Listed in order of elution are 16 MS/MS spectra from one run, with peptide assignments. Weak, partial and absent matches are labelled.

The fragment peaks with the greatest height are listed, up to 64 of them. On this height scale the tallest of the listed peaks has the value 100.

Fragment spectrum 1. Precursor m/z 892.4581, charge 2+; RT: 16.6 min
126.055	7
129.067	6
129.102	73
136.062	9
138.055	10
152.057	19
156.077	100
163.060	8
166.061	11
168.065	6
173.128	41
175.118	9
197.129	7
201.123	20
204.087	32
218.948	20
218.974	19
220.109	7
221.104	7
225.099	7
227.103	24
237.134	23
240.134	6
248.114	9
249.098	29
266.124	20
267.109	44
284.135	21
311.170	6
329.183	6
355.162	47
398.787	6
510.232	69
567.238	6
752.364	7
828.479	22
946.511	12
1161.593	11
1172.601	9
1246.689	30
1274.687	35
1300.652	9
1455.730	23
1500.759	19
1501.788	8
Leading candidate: TVQPVHDREVLPEQH (confidence 0.90)
PTMs: none | Formula: C77H122N24O25 | Calculated mass: 1782.9013 Da | Precursor error: +0.2 ppm | Backbone bonds with an ion: 6 of 14
Fragment assignments: 156.077 y1, 510.232 y4, 355.162 int(PEQ), 267.109 y2-NH3, 173.128 a2, 1274.687 b11, 1246.689 a11, 227.103 int(PE), 237.134 int(VH), 1455.730 y12, 284.135 y2, 201.123 b2, 266.124 y2-H2O, 1500.759 b13, 1161.593 b10, 197.129 int(PV), 311.170 b3-H2O, 329.183 b3

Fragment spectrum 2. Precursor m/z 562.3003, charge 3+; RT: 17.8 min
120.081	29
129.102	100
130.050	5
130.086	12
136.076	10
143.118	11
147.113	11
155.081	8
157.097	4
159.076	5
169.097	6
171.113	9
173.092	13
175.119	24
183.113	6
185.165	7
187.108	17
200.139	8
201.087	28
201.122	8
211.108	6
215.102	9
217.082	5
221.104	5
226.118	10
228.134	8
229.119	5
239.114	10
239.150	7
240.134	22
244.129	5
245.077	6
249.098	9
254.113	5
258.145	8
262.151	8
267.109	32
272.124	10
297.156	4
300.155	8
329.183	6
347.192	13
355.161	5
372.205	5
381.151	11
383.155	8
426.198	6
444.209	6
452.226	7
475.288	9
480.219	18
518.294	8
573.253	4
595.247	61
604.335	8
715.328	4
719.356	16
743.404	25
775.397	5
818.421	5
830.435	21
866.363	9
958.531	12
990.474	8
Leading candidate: EAAEVVQKSPQTLER (confidence 0.99)
PTMs: none | Formula: C71H121N21O26 | Calculated mass: 1683.8792 Da | Precursor error: -0.1 ppm | Backbone bonds with an ion: 7 of 14
Fragment assignments: 201.087 b2, 743.404 y6, 175.119 y1, 830.435 y7, 173.092 a2, 958.531 y8, 272.124 b3, 300.155 int(AEV), 383.155 b4-H2O, 518.294 y4, 244.129 a3, 372.205 y6^2, 254.113 b3-H2O

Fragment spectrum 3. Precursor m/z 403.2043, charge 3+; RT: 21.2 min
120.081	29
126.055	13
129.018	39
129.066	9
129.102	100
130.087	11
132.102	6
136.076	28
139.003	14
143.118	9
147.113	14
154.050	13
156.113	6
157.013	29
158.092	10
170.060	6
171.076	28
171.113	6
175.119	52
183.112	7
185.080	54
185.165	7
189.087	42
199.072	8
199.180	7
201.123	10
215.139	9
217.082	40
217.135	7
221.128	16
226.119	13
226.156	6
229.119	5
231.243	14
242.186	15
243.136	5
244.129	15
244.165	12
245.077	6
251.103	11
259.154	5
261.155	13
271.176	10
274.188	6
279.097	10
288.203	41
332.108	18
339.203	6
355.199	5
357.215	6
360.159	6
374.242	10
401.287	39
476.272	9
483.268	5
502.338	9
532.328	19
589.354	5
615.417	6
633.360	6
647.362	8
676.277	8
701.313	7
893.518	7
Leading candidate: KDSETDMLLR (confidence 0.99)
PTMs: none | Formula: C49H86N14O19S | Calculated mass: 1206.5914 Da | Precursor error: -0.3 ppm | Backbone bonds with an ion: 5 of 9
Fragment assignments: 175.119 y1, 288.203 y2, 401.287 y3, 532.328 y4, 332.108 int(DSE), 244.129 b2, 226.119 b2-H2O, 271.176 y2-NH3, 158.092 y1-NH3, 676.277 b6, 360.159 int(DML)

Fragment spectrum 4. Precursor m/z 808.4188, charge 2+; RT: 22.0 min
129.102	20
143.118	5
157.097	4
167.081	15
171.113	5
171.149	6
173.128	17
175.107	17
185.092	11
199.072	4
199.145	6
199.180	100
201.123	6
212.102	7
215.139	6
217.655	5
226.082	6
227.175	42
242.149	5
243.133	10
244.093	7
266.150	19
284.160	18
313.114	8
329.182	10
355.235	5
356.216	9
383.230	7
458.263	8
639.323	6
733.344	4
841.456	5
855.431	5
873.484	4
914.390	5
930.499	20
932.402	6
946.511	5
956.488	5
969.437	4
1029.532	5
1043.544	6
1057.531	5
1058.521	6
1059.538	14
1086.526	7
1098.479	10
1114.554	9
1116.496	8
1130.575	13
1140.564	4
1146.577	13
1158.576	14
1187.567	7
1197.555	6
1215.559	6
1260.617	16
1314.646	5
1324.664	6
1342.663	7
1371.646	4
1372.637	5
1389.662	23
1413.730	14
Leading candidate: IIENSEGGRTTPSVVG (confidence 0.99)
PTMs: none | Formula: C67H114N20O26 | Calculated mass: 1614.8213 Da | Precursor error: +1.1 ppm | Backbone bonds with an ion: 11 of 15
Fragment assignments: 199.180 a2, 227.175 b2, 1389.662 y14, 930.499 y10, 266.150 int(PSV-H2O), 284.160 int(PSV), 175.107 y2, 1260.617 y13, 167.081 int(PS-H2O), 1059.538 y11, 1158.576 b11, 1130.575 a11, 1146.577 y12, 185.092 int(PS), 243.133 int(IE), 356.216 b3, 458.263 y5, 1342.663 b13, 244.093 int(EN), 383.230 int(PSVV), 215.139 int(IE-CO), 226.082 int(EN-H2O), 199.145 int(VV), 171.149 int(VV-CO), 1324.664 b13-H2O, 1372.637 y14-NH3, 956.488 b9, 1057.531 b10, 1029.532 a10, 1140.564 b11-H2O, 157.097 y2-H2O, 1371.646 y14-H2O, 873.484 y9

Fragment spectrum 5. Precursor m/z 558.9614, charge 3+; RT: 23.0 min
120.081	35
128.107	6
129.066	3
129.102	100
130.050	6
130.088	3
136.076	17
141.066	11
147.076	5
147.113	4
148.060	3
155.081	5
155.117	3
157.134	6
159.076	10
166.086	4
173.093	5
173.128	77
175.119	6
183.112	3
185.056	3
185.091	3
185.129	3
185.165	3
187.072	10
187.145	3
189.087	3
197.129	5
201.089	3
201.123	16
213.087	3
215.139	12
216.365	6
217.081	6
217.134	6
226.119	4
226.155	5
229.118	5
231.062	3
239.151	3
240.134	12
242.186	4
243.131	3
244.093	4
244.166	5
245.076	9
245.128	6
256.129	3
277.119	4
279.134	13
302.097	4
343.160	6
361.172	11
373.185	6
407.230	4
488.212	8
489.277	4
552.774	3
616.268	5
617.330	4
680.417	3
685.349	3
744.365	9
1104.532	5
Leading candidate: TVELKPFQDQKPGTS (confidence 0.70)
Fragment assignments: 173.128 a2, 120.081 immonium F, 201.123 b2, 361.172 y4, 744.365 int(PFQDQK), 488.212 int(PFQD), 373.185 int(PFQ), 343.160 y4-H2O, 1104.532 y10, 616.268 int(PFQDQ), 617.330 y6, 256.129 int(PGT), 183.112 b2-H2O, 189.087 y2-H2O, 552.774 y10^2

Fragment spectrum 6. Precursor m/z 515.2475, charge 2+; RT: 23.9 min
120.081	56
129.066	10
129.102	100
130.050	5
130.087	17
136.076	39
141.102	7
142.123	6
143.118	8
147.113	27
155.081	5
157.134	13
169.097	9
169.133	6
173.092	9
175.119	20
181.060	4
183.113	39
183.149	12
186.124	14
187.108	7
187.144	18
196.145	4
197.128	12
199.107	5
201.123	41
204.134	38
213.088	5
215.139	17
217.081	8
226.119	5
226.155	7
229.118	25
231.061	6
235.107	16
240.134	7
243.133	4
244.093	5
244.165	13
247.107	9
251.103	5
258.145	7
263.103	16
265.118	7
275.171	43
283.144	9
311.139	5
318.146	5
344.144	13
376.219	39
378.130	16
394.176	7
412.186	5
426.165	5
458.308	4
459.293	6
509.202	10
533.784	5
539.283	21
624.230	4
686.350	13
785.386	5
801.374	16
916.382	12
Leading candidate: LDDFYTAGK (confidence 0.99)
PTMs: none | Formula: C47H68N10O16 | Calculated mass: 1028.4815 Da | Precursor error: -1.0 ppm | Backbone bonds with an ion: 7 of 8
Fragment assignments: 129.102 y1-H2O, 120.081 immonium F, 275.171 y3, 201.123 a2, 136.076 immonium Y, 376.219 y4, 204.134 y2, 147.113 y1, 229.118 b2, 539.283 y5, 130.087 y1-NH3, 235.107 int(DF-CO), 378.130 int(DDF), 801.374 y7, 263.103 int(DF), 186.124 y2-H2O, 344.144 b3, 686.350 y6, 129.066 int(AG), 173.092 int(TA), 247.107 int(YT-H2O), 283.144 int(FY-CO), 394.176 int(FYT-H2O), 265.118 int(YT), 258.145 y3-NH3, 187.108 y2-NH3, 231.061 int(DD), 426.165 int(DFY), 412.186 int(FYT), 311.139 int(FY), 155.081 int(TA-H2O)

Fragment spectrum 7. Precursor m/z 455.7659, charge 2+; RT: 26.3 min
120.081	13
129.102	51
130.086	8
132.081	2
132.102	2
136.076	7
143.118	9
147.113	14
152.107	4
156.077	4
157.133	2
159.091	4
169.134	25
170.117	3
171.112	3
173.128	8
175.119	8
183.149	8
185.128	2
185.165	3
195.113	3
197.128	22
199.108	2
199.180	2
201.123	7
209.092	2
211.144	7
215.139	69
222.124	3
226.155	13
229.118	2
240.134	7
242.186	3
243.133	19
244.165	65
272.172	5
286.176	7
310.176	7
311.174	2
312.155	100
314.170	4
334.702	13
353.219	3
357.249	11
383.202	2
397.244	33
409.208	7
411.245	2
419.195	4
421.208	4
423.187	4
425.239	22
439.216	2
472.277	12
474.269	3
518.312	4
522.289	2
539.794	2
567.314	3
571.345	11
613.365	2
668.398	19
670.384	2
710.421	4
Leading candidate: LEPVDIPK (confidence 0.99)
PTMs: none | Formula: C42H71N9O13 | Calculated mass: 909.5171 Da | Precursor error: +0.1 ppm | Backbone bonds with an ion: 6 of 7
Fragment assignments: 312.155 int(PVD), 215.139 a2, 244.165 y2, 129.102 y1-H2O, 425.239 int(PVDI), 243.133 b2, 668.398 y6, 147.113 y1, 226.155 y2-H2O, 334.702 y6^2, 472.277 y4, 571.345 y5, 357.249 y3, 130.086 y1-NH3, 286.176 y5^2, 522.289 int(PVDIP)

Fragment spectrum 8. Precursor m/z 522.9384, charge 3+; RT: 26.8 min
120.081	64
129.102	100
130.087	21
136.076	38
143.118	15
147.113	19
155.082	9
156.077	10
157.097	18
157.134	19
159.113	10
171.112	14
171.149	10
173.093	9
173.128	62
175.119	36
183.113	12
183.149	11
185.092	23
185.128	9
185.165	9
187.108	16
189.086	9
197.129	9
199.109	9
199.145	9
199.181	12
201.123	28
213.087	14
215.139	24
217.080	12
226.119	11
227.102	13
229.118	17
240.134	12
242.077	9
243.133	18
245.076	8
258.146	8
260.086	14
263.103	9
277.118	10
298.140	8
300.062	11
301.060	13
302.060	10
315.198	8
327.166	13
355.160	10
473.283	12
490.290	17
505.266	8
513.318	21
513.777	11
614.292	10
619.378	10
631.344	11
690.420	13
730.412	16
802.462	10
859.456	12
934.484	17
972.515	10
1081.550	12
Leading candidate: IGDSLFDEAGSKTVK (confidence 0.90)
PTMs: none | Formula: C68H111N17O25 | Calculated mass: 1565.7937 Da | Precursor error: -0.2 ppm | Backbone bonds with an ion: 6 of 14
Fragment assignments: 129.102 y1-H2O, 120.081 immonium F, 130.087 y1-NH3, 147.113 y1, 934.484 y9, 143.118 a2, 171.112 b2, 690.420 y7, 1081.550 y10, 619.378 y6, 355.160 b4-H2O, 258.146 a3

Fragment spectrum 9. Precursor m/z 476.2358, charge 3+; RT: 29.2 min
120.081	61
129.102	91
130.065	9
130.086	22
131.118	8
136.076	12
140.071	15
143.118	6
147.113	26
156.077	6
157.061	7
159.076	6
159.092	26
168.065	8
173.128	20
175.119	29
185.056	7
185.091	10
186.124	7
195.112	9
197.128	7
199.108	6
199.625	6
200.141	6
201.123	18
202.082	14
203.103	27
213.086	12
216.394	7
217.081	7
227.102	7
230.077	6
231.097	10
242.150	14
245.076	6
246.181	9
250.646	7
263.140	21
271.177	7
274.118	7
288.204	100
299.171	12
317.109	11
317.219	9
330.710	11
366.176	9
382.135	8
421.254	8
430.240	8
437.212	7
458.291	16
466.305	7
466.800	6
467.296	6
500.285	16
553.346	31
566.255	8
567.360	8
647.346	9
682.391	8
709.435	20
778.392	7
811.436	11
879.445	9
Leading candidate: LSNDWEDHLAVK (confidence 0.95)
PTMs: none | Formula: C63H95N17O21 | Calculated mass: 1425.6888 Da | Precursor error: -2.3 ppm | Backbone bonds with an ion: 7 of 11
Fragment assignments: 129.102 y1-H2O, 147.113 y1, 159.092 immonium W, 130.086 y1-NH3, 173.128 a2, 201.123 b2, 811.436 y7, 317.219 y3, 246.181 y2, 567.360 y5, 682.391 y6

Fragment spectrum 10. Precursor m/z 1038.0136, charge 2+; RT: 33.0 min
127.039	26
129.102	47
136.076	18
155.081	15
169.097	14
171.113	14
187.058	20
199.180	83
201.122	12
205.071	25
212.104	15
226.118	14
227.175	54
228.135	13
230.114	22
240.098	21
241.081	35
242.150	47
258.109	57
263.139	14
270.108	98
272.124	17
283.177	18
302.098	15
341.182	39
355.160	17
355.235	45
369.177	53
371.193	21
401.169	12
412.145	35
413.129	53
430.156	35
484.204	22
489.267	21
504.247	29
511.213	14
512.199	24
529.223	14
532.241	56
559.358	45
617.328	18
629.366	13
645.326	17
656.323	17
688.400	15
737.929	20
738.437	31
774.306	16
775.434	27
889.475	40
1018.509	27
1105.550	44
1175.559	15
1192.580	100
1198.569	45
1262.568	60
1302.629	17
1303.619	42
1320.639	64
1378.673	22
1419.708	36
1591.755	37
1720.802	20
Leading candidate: ILQEGDVQSSENSERIGIT (confidence 0.99)
PTMs: none | Formula: C85H143N25O35 | Calculated mass: 2074.0178 Da | Precursor error: -2.5 ppm | Backbone bonds with an ion: 12 of 18
Fragment assignments: 1192.580 y11, 199.180 a2, 1320.639 y12, 227.175 b2, 559.358 y5, 355.235 b3, 1105.550 y10, 1303.619 y12-NH3, 889.475 y8, 1591.755 y15, 1419.708 y13, 430.156 int(QEGD), 775.434 y7, 1018.509 y9, 371.193 int(LQE), 1720.802 y16, 656.323 b6, 1302.629 y12-H2O, 272.124 int(GDV), 1175.559 y11-NH3, 302.098 int(EGD), 688.400 y6, 401.169 int(EGDV)

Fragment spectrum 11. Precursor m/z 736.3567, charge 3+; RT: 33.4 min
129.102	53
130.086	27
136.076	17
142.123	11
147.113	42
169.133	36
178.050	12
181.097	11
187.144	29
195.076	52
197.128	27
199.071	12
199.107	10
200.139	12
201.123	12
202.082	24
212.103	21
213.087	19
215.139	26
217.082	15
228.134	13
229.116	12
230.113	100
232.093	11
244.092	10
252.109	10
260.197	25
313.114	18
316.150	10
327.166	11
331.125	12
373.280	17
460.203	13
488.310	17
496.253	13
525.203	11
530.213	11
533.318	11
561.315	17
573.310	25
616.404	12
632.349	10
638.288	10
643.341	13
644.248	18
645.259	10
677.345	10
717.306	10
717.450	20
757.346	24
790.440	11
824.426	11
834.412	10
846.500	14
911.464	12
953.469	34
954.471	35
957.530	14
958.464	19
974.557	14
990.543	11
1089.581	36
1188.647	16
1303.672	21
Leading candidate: TQNSESGSLDVDQETKDLLK (confidence 0.90)
PTMs: none | Formula: C90H151N25O39 | Calculated mass: 2206.0601 Da | Precursor error: -5.4 ppm | Backbone bonds with an ion: 13 of 19
Fragment assignments: 230.113 b2, 129.102 y1-H2O, 147.113 y1, 1089.581 y9, 187.144 y3^2, 130.086 y1-NH3, 260.197 y2, 1303.672 y11, 212.103 b2-H2O, 717.450 y6, 213.087 b2-NH3, 313.114 int(NSE-H2O), 373.280 y3, 488.310 y4, 1188.647 y10, 957.530 y8-NH3, 846.500 y7, 974.557 y8, 643.341 y11-H2O^2, 616.404 y5, 331.125 int(NSE), 824.426 y15^2, 232.093 int(SGS), 316.150 int(SLD)

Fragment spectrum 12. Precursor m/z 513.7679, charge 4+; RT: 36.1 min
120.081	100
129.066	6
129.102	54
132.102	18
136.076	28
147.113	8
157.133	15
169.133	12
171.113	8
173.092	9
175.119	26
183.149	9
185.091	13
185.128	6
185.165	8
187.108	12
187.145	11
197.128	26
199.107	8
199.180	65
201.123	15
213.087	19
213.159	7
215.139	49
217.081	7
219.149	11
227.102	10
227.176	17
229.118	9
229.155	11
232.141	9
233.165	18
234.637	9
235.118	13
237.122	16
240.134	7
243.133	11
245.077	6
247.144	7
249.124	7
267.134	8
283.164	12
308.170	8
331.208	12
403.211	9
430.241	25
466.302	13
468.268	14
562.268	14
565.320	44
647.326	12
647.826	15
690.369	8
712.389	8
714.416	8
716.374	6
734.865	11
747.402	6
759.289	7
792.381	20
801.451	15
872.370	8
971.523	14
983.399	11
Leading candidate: LIEIDEENRDIFPHVGR (confidence 0.99)
PTMs: none | Formula: C90H142N26O29 | Calculated mass: 2051.0436 Da | Precursor error: -0.5 ppm | Backbone bonds with an ion: 9 of 16
Fragment assignments: 120.081 immonium F, 199.180 a2, 565.320 y5, 175.119 y1, 792.381 y13^2, 227.176 b2, 468.268 y4, 331.208 y3, 283.164 y5^2, 734.865 y12^2, 234.637 y4^2, 232.141 y2, 712.389 y6

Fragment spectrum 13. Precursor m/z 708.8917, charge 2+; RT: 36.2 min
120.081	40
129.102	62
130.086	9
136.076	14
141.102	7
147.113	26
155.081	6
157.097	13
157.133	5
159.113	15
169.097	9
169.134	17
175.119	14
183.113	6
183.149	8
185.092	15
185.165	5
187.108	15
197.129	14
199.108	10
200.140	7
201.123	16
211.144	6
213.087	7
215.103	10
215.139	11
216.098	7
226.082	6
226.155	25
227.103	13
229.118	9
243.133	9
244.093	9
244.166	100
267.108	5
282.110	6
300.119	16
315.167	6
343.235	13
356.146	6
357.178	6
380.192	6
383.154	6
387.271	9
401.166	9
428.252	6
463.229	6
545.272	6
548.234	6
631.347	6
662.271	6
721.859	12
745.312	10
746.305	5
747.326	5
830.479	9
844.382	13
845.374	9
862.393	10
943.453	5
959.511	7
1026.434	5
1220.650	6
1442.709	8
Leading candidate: VPSDTFNTVIVPK (confidence 0.85)
PTMs: none | Formula: C65H105N15O20 | Calculated mass: 1415.7660 Da | Precursor error: +2.0 ppm | Backbone bonds with an ion: 5 of 12
Fragment assignments: 244.166 y2, 129.102 y1-H2O, 120.081 immonium F, 147.113 y1, 226.155 y2-H2O, 169.134 a2, 300.119 int(PSD), 197.129 b2, 343.235 y3, 844.382 b8-H2O, 862.393 b8, 130.086 y1-NH3, 845.374 b8-NH3, 401.166 int(PSDT), 282.110 int(PSD-H2O), 315.167 int(NTV), 428.252 int(NTVI), 548.234 int(PSDTF), 1220.650 y11, 943.453 b9-H2O

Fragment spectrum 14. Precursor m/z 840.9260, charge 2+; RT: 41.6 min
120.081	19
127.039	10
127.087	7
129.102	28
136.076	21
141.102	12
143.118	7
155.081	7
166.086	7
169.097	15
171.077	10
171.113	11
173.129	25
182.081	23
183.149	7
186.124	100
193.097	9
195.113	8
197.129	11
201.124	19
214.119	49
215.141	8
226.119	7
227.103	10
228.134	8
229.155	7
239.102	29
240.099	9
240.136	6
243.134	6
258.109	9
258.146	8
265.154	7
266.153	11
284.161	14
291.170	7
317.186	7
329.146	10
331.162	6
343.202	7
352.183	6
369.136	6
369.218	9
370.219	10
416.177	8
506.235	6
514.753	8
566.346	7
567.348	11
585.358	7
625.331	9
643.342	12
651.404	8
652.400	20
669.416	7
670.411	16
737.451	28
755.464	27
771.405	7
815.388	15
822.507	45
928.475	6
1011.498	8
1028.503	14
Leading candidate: NVDSKVQQELTSLGY (confidence 0.99)
PTMs: none | Formula: C72H117N19O27 | Calculated mass: 1679.8366 Da | Precursor error: +0.5 ppm | Backbone bonds with an ion: 9 of 14
Fragment assignments: 186.124 a2, 214.119 b2, 239.102 y2, 182.081 y1, 136.076 immonium Y, 1028.503 b9, 643.342 b6, 329.146 b3, 625.331 b6-H2O, 514.753 b9^2, 258.146 int(SLG), 416.177 b4, 771.405 b7, 331.162 int(DSK), 506.235 b9-NH3^2, 352.183 y3, 240.136 int(SLG-H2O)

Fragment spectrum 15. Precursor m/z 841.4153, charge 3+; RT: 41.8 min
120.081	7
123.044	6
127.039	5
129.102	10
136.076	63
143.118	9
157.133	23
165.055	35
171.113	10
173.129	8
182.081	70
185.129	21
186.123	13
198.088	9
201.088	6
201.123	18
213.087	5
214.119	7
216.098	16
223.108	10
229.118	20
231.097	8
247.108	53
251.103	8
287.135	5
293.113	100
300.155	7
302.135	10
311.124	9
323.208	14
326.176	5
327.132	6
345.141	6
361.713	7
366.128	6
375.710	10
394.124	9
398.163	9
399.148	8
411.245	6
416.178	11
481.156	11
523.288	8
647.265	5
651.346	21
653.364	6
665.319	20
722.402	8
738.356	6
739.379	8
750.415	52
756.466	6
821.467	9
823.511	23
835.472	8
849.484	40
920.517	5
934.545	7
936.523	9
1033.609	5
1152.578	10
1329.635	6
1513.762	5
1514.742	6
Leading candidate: IAPPKAEQVVSYDDLANTEAVEY (confidence 0.90)
PTMs: none | Formula: C112H172N26O40 | Calculated mass: 2521.2224 Da | Precursor error: +0.7 ppm | Backbone bonds with an ion: 7 of 22
Fragment assignments: 293.113 y2-H2O, 182.081 y1, 136.076 immonium Y, 157.133 a2, 185.129 b2, 651.346 int(PPKAEQ), 323.208 int(PPK), 416.178 int(ANTE), 481.156 int(SYDD), 302.135 int(TEA), 311.124 y2, 394.124 int(YDD), 835.472 b8, 523.288 int(PPKAE), 300.155 int(DLA), 934.545 b9, 653.364 int(PKAEQV), 366.128 int(SYD), 345.141 int(NTE), 327.132 int(NTE-H2O), 1513.762 b14, 1033.609 b10, 287.135 int(ANT)

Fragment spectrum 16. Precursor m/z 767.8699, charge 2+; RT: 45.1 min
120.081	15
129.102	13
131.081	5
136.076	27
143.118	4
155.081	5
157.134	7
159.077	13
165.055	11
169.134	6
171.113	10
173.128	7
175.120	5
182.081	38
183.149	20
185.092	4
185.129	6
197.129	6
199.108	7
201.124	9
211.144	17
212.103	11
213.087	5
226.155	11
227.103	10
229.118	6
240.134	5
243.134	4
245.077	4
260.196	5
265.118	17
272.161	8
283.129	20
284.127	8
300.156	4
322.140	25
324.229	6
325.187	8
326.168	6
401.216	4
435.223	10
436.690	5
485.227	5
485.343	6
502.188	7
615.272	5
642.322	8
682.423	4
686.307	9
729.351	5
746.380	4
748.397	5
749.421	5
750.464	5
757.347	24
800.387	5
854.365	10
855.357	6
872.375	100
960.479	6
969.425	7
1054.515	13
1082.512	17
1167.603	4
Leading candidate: DDRDLAADPILGTY (confidence 0.99)
PTMs: none | Formula: C66H103N17O25 | Calculated mass: 1533.7311 Da | Precursor error: -3.8 ppm | Backbone bonds with an ion: 9 of 13
Fragment assignments: 872.375 b8, 182.081 y1, 136.076 immonium Y, 322.140 y3-H2O, 757.347 b7, 183.149 int(PI-CO), 283.129 y2, 265.118 y2-H2O, 1082.512 b10, 211.144 int(PI), 159.077 int(GT), 1054.515 a10, 171.113 int(LG), 854.365 b8-H2O, 435.223 y4-H2O, 201.124 int(DL-CO), 686.307 b6, 272.161 int(LGT), 157.134 int(LA-CO), 969.425 b9, 502.188 b4, 326.168 int(DPI), 185.129 int(LA), 229.118 int(DL), 324.229 int(PIL), 436.690 b8^2, 615.272 b5, 729.351 a7, 131.081 int(GT-CO), 213.087 int(DP), 143.118 int(LG-CO), 185.092 int(DP-CO), 300.156 int(DLA)

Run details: The sample: organism: Alternaria alternata; material: resting conidia. Proteins were proteolysed with trypsin. Instrument | Q Exactive.